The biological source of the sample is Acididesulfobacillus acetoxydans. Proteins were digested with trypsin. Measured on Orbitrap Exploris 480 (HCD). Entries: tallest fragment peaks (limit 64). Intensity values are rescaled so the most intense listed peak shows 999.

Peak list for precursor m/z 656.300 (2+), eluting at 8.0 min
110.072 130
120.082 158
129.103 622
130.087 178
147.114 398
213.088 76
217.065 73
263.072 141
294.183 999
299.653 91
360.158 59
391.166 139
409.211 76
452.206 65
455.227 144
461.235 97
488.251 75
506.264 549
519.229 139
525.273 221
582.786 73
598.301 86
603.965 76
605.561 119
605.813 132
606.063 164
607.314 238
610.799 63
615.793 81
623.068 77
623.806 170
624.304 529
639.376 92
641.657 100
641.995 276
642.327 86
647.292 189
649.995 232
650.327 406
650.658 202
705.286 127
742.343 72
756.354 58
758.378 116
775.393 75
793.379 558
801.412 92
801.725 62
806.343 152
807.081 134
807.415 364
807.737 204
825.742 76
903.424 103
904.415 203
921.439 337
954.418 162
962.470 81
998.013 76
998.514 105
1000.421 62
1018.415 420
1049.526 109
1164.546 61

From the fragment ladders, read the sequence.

Precursor at m/z 656.300 and 2+, hence neutral mass 1310.585 Da.

Take water plus a proton (19.018) as the start and read the y series from the C-terminus:
y1 147.114: +128.096 = K
y2 294.183: +147.069 = F
y3 409.211: +115.028 = D
y4 506.264: +97.053 = P
y5 607.314: +101.050 = T
y 793.379: +186.065 = a gap, perhaps W, or A + D, or E + G
y 921.439: +128.060 = Q
y 1049.526: +128.087 = K
y 1164.546: +115.020 = D
From: last y ion; to: whole peptide (MH+); difference: 147.05 = M(+15.99)

Starting from a proton (1.007), the b series reads from the N-terminus:
b2 263.072: +262.065 = a gap, perhaps D + M(+15.99), or M + M
b3 391.166: +128.094 = K
b4 519.229: +128.063 = Q
b6 705.286: +186.057 = a gap, perhaps A + D, or E + G
b7 806.343: +101.057 = T
b9 1018.415: +212.072 = a gap, perhaps D + P
From the last b ion up to MH+ less water: 275.17 = a gap, perhaps F + K

These singly charged ions give only part of the sequence: M[Oxidation]DKQ[186.057 Da]TPDFK.

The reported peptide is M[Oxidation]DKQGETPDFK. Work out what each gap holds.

Gap 186.057 -> GE (186.064)
Whole peptide: calculated 1310.581 Da, measured 1310.585.

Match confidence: high
Peak labels: 147.114 (y1 +K); 294.183 (y2 +F); 409.211 (y3 +D); 506.264 (y4 +P); 607.314 (y5 +T); 793.379 (y7 +GE); 921.439 (y8 +Q); 1049.526 (y9 +K); 525.273 (y9^2); 1164.546 (y10 +D); 582.786 (y10^2); 263.072 (b2 +M[Oxidation]D); 391.166 (b3 +K); 519.229 (b4 +Q); 705.286 (b6 +GE); 806.343 (b7 +T); 452.206 (b8^2 +P); 1018.415 (b9 +D); 129.103 (y1-H2O); 130.087 (y1-NH3); 488.251 (y4-H2O); 903.424 (y8-H2O); 904.415 (y8-NH3); 455.227 (b4-CH4SO); 742.343 (b7-CH4SO); 954.418 (b9-CH4SO); 1000.421 (b9-H2O); 624.304 (precursor-CH4SO^2); 647.292 (precursor-H2O^2); 213.088 (int PD); 360.158 (int PDF); 120.082 (F immonium)